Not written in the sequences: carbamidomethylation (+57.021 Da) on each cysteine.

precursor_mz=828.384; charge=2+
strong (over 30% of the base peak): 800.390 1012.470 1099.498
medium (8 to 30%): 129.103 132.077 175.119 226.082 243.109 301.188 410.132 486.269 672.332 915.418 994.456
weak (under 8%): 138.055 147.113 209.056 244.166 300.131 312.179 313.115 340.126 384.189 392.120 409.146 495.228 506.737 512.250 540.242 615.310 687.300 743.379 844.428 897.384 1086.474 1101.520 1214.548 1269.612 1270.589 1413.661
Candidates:
* NQGSGLSPN(deam)GAGEGQGPK, 0.99
Formula: C66H106N22O28
Intensity explained: 79%
Cleavages seen: 13 of 17
Residues the ladder does not order: N1-Q2, G5-L6, G10-A11, G14-Q15
Matched peaks: y1-H2O 129.103, y1 147.113, b2-NH3 226.082, b2 243.109, y2 244.166, b3 300.131, y3 301.188, y5 486.269, y11^2 506.737, b6-NH3 540.242, y6 615.310, y7 672.332, y9 800.390, y10 915.418, y11-H2O 994.456, y11 1012.470, y12 1099.498, y14 1269.612, y16 1413.661

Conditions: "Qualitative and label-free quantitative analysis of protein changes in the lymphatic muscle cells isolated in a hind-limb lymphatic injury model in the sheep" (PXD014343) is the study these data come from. Sample origin: Ovis aries. Digested with trypsin. The measurements were made on Q Exactive.